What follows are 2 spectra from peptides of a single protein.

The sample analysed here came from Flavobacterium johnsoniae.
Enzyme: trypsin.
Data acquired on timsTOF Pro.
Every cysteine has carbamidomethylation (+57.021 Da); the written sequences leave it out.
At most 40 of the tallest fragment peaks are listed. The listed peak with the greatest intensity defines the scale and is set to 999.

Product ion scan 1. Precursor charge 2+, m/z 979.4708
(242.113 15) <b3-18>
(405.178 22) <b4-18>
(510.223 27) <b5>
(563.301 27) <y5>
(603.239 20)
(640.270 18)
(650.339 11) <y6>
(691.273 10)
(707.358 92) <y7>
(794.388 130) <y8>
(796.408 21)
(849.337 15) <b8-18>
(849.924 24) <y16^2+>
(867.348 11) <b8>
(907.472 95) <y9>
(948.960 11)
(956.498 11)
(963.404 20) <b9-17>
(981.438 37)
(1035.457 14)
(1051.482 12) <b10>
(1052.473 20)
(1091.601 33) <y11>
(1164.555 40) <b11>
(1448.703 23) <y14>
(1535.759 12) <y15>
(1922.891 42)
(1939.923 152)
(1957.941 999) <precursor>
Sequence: TGTYSENNLALSGSSESIK
Match probability: 99%
Next best: nothing close

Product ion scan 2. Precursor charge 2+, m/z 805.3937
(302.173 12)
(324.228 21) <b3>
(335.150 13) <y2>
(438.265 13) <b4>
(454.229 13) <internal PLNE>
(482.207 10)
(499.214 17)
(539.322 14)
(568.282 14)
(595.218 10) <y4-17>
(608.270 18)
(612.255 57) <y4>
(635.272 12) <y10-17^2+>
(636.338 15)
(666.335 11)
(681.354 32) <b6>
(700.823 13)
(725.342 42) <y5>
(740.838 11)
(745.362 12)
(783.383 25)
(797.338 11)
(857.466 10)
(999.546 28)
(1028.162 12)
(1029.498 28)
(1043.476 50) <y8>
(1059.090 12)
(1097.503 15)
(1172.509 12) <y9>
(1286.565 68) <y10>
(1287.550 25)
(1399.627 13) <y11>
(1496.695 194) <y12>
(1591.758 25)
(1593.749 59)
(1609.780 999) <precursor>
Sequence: LPLNENGFINYCR
Match probability: 99%
Next best: nothing close

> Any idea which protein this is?
TonB-linked outer membrane protein, SusC/RagA family (SAMN05444388_10450, A0A1M5M556).

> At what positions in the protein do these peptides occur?
TGTYSENNLALSGSSESIK (286-304), LPLNENGFINYCR (935-947).

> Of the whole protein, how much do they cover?
The peptides cover 32 of the 1000 residues, i.e. 3%.